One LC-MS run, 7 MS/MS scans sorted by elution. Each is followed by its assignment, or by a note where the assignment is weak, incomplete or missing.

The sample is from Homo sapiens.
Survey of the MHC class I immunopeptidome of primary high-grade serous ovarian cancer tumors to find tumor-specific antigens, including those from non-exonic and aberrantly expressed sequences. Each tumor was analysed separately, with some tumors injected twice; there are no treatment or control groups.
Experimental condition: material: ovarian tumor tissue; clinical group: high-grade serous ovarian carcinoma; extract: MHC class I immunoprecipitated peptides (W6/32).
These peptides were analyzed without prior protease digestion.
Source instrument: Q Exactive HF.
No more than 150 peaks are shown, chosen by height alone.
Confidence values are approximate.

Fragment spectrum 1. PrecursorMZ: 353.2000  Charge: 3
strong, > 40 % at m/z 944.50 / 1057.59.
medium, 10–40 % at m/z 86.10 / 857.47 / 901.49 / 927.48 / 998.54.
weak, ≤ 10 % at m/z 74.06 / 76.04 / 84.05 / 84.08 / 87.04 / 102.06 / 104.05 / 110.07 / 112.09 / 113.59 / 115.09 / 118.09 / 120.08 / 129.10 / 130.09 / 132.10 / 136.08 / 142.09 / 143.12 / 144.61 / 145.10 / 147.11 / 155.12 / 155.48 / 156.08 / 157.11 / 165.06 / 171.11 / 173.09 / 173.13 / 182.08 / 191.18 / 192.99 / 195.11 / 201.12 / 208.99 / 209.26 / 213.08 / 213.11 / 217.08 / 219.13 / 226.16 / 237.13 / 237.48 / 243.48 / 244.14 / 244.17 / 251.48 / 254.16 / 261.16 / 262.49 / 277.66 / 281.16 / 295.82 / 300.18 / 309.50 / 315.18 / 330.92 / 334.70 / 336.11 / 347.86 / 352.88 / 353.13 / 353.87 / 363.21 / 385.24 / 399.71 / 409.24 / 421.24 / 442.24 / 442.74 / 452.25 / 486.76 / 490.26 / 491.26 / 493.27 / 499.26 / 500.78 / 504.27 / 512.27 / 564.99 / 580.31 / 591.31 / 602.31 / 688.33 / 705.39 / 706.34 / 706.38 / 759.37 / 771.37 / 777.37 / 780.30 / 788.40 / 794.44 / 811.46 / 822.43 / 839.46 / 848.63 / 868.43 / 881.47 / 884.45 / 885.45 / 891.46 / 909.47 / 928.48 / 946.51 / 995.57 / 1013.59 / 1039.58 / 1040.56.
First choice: RPSGRRESL
Match confidence: fairly confident
Competing matches: none in contention
PTMs: none
Calculated monoisotopic mass: 1056.5788 Da
Error: -0.6 ppm
Explained intensity: 30%
Backbone bonds with an ion: 5 of 8
Marked peaks:
- 84.05: Imm-E-H2O
- 86.10: Imm-L/I
- 102.06: Imm-E
- 112.09: Imm-R-NH3
- 132.10: y1
- 201.12: y2-H2O
- 219.13: y2
- 237.13: b2-NH3
- 254.16: b2
- 442.24: y8-H2O++
- 442.74: y8-NH3++
- 504.27: y4
- 811.46: a7
- 822.43: b7-NH3
- 839.46: b7
- 901.49: y8
- 909.47: b8-NH3
- 1057.59: precursor

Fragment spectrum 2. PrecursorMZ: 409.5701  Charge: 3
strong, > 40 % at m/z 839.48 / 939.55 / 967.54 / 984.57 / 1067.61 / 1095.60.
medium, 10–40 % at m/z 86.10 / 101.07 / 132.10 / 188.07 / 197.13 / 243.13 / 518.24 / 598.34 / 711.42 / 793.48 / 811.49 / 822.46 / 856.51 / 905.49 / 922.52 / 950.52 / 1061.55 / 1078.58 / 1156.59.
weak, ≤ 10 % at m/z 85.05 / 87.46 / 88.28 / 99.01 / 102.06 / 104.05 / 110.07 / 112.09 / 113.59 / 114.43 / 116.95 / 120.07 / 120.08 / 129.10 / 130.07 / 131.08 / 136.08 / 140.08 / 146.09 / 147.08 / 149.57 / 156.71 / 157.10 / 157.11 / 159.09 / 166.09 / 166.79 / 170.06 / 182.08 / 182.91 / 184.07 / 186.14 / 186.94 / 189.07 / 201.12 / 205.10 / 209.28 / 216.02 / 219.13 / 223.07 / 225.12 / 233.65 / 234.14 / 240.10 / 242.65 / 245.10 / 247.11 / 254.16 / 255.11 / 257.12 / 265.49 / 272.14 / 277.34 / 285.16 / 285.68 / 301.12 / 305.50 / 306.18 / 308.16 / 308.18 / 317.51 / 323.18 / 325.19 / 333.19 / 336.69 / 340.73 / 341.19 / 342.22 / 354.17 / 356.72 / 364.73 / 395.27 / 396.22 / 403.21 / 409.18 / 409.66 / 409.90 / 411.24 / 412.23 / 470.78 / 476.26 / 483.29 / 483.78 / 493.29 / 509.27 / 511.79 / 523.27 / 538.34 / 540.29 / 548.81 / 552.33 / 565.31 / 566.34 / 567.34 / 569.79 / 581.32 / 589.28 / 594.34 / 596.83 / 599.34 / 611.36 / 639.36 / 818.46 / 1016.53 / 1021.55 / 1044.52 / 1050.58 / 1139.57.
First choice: RPSTRIQQQL
Match confidence: fairly confident
Competing matches: none in contention
PTMs: none
Calculated monoisotopic mass: 1225.6891 Da
Error: -0.5 ppm
Explained intensity: 56%
Backbone bonds with an ion: 7 of 9
Marked peaks:
- 86.10: Imm-L/I
- 101.07: Imm-Q
- 112.09: Imm-R-NH3
- 132.10: y1
- 243.13: y2-NH3
- 254.16: b2
- 257.12: internal-QQ
- 323.18: b3-H2O
- 325.19: y8+++
- 341.19: b3
- 411.24: b7-H2O++
- 581.32: b5-NH3
- 598.34: b5
- 599.34: b5 13C
- 711.42: b6
- 811.49: a7
- 822.46: b7-NH3
- 839.48: b7
- 939.55: a8
- 950.52: b8-NH3
- 967.54: b8
- 1067.61: a9
- 1078.58: b9-NH3
- 1095.60: b9

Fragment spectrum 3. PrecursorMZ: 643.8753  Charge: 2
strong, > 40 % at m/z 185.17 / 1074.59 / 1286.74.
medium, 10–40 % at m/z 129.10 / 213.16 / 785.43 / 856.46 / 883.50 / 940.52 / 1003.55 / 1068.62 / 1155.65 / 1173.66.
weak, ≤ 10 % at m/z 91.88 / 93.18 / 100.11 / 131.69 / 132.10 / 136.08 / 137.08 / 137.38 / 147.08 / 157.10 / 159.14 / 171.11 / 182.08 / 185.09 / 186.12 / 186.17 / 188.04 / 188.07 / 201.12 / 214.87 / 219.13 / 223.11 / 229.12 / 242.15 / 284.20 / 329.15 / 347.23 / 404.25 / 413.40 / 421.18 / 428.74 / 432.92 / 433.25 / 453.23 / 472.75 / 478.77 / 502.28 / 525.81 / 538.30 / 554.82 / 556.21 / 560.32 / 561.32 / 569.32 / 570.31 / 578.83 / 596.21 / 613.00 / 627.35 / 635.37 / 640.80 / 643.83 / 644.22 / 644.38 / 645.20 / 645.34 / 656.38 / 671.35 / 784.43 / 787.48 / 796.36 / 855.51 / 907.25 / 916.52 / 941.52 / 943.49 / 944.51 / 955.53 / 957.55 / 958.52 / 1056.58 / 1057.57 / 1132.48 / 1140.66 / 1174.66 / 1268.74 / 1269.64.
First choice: none found

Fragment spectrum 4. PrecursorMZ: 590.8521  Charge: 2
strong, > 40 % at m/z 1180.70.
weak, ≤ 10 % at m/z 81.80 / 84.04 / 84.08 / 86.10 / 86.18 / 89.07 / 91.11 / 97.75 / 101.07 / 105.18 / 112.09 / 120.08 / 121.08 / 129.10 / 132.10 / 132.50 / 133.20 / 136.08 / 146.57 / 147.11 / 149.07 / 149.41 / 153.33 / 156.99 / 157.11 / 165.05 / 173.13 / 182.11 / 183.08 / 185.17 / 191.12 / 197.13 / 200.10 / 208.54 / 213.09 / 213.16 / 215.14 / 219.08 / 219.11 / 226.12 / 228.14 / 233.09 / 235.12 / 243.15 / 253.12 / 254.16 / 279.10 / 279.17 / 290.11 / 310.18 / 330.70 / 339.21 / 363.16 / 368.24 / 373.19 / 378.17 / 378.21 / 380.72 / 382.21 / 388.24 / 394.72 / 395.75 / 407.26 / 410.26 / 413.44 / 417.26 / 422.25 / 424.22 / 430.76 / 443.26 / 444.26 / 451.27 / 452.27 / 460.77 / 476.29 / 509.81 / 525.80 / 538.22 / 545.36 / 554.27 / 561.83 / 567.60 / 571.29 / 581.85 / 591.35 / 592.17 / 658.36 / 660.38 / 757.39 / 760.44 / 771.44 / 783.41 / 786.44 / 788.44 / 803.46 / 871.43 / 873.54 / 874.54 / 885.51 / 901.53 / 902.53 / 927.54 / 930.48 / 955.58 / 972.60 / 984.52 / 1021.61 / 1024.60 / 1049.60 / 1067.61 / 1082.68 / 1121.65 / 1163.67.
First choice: RPRLDPWKL
Match confidence: tentative
Competing matches: RPPGRPQIFL, doubtful
Marked peaks, assuming the first:
- 84.08: Imm-K-NH3
- 86.10: Imm-L/I
- 112.09: Imm-R-NH3
- 132.10: y1
- 254.16: b2
- 410.26: b3
- 581.85: precursor-H2O++
- 658.36: y5
- 771.44: y6
- 927.54: y7
- 1021.61: a8
- 1024.60: y8
- 1049.60: b8
- 1180.70: precursor

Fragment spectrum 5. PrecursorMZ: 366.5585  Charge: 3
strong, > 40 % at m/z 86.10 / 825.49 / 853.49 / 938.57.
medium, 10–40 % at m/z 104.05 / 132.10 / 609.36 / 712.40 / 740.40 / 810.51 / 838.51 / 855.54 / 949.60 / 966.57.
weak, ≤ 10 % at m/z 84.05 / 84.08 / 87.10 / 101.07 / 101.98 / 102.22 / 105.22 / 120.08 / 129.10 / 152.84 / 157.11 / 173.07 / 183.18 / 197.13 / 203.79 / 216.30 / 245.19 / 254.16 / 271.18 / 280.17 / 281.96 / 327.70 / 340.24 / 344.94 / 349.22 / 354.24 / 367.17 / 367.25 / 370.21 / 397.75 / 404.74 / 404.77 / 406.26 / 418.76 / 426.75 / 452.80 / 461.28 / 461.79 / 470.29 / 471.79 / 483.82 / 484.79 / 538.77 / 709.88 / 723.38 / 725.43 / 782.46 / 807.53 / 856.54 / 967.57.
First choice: RPQARMLLL
Match confidence: fairly confident
Competing matches: none in contention
PTMs: none
Calculated monoisotopic mass: 1096.6539 Da
Error: -0.2 ppm
Explained intensity: 72%
Backbone bonds with an ion: 5 of 8
Marked peaks:
- 84.05: Imm-Q-NH3
- 86.10: Imm-L/I
- 87.10: Imm-L/I 13C
- 101.07: Imm-Q
- 104.05: Imm-M
- 132.10: y1
- 245.19: y2
- 254.16: b2
- 609.36: b5
- 712.40: a6
- 723.38: b6-NH3
- 740.40: b6
- 825.49: a7
- 853.49: b7
- 938.57: a8
- 966.57: b8
- 967.57: b8 13C

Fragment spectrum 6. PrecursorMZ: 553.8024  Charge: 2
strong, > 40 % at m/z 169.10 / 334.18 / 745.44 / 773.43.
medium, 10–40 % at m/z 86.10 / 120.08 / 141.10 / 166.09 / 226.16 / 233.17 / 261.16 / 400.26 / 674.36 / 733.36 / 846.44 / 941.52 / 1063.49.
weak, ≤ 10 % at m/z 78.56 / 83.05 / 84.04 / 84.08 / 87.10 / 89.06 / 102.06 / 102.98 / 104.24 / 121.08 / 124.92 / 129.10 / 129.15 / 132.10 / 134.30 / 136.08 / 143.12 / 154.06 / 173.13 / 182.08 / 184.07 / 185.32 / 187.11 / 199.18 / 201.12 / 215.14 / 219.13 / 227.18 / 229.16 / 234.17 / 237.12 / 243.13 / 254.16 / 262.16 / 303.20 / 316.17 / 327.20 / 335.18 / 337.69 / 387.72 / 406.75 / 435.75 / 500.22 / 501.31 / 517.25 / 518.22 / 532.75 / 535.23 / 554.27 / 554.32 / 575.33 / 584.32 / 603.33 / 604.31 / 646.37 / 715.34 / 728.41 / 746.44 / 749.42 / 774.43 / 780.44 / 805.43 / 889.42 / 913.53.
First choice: RPYSVAVPAF
Match confidence: fairly confident
Competing matches: none in contention
PTMs: none
Calculated monoisotopic mass: 1105.5920 Da
Error: -1.6 ppm
Explained intensity: 66%
Backbone bonds with an ion: 6 of 9
Marked peaks:
- 120.08: Imm-F
- 121.08: Imm-F 13C
- 136.08: Imm-Y
- 141.10: internal-PA-CO
- 166.09: y1
- 169.10: internal-PA
- 187.11: internal-SV
- 237.12: y2
- 254.16: b2
- 316.17: y3-H2O
- 334.18: y3
- 335.18: y3 13C
- 337.69: b6++
- 435.75: b8++
- 575.33: a5
- 603.33: b5
- 646.37: a6
- 674.36: b6
- 745.44: a7
- 746.44: a7 13C
- 773.43: b7
- 774.43: b7 13C
- 913.53: a9
- 941.52: b9

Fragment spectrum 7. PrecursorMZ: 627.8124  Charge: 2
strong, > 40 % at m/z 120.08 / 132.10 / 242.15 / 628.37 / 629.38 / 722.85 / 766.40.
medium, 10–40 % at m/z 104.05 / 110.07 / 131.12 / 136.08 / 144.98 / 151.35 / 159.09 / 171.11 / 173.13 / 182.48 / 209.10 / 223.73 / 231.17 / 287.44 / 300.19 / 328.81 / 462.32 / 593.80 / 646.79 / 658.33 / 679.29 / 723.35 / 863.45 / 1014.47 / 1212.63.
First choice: no reliable match